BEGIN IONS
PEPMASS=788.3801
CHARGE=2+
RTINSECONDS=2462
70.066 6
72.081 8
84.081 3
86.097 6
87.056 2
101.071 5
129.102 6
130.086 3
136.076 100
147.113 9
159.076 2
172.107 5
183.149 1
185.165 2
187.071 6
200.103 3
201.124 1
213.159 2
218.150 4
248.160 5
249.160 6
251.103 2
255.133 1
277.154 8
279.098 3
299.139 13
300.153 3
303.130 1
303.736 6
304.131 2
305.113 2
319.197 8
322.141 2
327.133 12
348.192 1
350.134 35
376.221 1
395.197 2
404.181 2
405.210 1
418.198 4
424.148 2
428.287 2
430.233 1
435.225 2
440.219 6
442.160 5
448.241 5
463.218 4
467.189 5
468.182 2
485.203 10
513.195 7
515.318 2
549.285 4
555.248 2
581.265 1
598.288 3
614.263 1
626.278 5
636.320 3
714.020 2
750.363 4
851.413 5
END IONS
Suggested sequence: ADYYLVTNSTEATK, probability 0.99
Mods: none | Monoisotopic mass: 1574.7464 Da | Mass error: -0.5 ppm | Neutral mass: 1574.746 Da
Identified fragments:
immonium Y 136.076
b3 350.134
internal YY-CO 299.139
internal YY 327.133
a4 485.203
y1 147.113
immonium V 72.081
internal YL 277.154
y3 319.197
b4 513.195
immonium L/I 86.097
y1-H2O 129.102
internal YYL 440.219
internal YL-CO 249.160
b2 187.071
internal DYY 442.160
y4 448.241
y2 248.160
b5 626.278
y8 851.413
y5 549.285
y7 750.363
immonium K-NH3 84.081
internal DY 279.098
y6 636.320
y1-NH3 130.086
a5 598.288
a3 322.141
internal DY-CO 251.103
internal LV 213.159
internal DYYL 555.248
internal LV-CO 185.165
immonium N 87.056
a2 159.076
internal TNS 303.130
y4-H2O 430.233
internal YLV 376.221
internal VT 201.124

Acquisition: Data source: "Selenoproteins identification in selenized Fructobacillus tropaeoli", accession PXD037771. The sample derives from Fructobacillus tropaeoli. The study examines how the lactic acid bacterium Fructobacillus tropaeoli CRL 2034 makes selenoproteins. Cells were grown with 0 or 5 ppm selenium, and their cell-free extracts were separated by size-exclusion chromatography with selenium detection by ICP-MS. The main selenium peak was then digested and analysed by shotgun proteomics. The sample: strain: CRL 2034; material: cell-free extract; medium: MRSf; time: 24 h growth; extract: size-exclusion chromatography selenium peak fraction, trypsin digest. Digestion: trypsin. These are HCD spectra acquired on Q Exactive HF.